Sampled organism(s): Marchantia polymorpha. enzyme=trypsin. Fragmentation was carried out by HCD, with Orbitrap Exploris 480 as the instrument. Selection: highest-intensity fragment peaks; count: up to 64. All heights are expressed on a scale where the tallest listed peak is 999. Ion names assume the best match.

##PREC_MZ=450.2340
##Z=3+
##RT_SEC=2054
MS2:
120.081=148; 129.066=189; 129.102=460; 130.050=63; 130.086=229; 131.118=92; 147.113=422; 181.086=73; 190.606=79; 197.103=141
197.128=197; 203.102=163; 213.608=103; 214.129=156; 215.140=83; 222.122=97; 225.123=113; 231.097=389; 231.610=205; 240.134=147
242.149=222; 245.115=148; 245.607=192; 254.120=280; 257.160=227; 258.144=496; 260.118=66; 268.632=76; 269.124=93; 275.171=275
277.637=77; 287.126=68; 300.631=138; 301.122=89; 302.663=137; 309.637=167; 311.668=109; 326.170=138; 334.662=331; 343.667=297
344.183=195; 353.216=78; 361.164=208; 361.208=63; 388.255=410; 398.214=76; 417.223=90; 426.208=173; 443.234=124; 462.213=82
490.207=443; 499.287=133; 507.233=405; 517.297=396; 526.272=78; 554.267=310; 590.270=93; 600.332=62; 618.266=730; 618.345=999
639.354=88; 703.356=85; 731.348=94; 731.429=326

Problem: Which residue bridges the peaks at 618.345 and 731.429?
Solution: Observed difference: 113.084. Matching residue: leucine or isoleucine (L/I). Residue mass: 113.084.

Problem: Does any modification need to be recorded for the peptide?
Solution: Yes, this peptide carries oxidation on M3.

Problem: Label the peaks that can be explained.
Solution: 147.113 y1 +K | 275.171 y2 +Q | 388.255 y3 +L | 517.297 y4 +E | 618.345 y5 +T | 731.429 y6 +L | 214.129 b2 +GR | 361.164 b3 +M[Oxidation] | 181.086 b3^2 | 490.207 b4 +E | 245.607 b4^2 | 618.266 b5 +Q | 309.637 b5^2 | 731.348 b6 +L | 129.102 y1-H2O | 130.086 y1-NH3 | 257.160 y2-H2O | 258.144 y2-NH3 | 499.287 y4-H2O | 600.332 y5-H2O | 197.103 b2-NH3 | 426.208 b4-CH4SO | 554.267 b5-CH4SO | 300.631 b5-H2O^2 | 301.122 b5-NH3^2 | 462.213 a4 | 590.270 a5 | 703.356 a6 | 197.128 int LT-H2O | 203.102 int TE-CO | 215.140 int LT | 231.097 int TE | 242.149 int QL | 326.170 int LTE-H2O | 344.183 int LTE

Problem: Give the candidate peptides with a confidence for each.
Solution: GRM[Oxidation]EQLTELQK (0.99)

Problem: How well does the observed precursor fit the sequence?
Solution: Theoretical m/z 450.2345; mass error -1.1 ppm.

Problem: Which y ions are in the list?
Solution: y1, y2, y3, y4, y5 and y6.

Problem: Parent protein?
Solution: Uncharacterized protein (AXG93_1712s1150, A0A176VYW6), residues 802 to 812.

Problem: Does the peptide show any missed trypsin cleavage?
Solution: 1 altogether: after R2.